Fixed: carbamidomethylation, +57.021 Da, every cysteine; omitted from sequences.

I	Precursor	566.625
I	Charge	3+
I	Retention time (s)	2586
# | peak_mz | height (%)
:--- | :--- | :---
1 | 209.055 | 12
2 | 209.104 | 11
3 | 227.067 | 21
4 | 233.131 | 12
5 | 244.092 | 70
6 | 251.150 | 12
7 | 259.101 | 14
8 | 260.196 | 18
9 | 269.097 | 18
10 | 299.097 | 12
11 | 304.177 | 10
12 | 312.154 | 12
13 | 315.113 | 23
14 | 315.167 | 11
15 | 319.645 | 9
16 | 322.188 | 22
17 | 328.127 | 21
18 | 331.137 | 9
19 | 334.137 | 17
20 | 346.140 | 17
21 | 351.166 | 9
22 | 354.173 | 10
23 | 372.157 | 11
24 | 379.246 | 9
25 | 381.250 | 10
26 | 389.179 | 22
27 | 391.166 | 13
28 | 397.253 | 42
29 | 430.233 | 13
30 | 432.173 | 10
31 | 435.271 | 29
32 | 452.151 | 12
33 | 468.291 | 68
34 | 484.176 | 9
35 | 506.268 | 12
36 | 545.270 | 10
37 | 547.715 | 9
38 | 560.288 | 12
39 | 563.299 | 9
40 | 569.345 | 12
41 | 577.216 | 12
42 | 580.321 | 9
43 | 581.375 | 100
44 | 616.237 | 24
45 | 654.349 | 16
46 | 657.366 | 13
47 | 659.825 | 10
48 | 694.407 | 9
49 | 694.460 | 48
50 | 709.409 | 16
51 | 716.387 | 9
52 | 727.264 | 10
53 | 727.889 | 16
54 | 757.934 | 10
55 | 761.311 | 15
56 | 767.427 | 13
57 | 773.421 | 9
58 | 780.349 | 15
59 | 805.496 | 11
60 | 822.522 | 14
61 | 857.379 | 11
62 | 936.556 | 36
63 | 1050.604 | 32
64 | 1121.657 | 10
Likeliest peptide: DQFGEANNQIIAHLK
Certainty: 99%
Modifications: none
Theoretical neutral mass: 1696.8533 Da
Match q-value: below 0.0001
Order not fixed by the main ion series: D1-Q2, G4-E5, L14-K15
Explained peaks: 260.20 (y2), 397.25 (y3), 468.29 (y4), 581.38 (y5), 694.46 (y6), 822.52 (y7), 936.56 (y8), 1050.60 (y9), 1121.66 (y10), 654.35 (y12++), 727.89 (y13++), 244.09 (b2), 391.17 (b3), 577.22 (b5), 379.25 (y3-H2O), 805.50 (y7-NH3), 227.07 (b2-NH3), 209.10 (internal-AH), 251.15 (internal-HL), 322.19 (internal-IAH), 334.14 (internal-FGE), 435.27 (internal-IIAH)

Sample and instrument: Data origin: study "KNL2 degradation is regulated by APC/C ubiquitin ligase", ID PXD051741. Source organism: Arabidopsis thaliana. Recorded for this sample: extract: IgG bead affinity purification, in-gel tryptic digest. Protease: trypsin. Data acquired on maXis.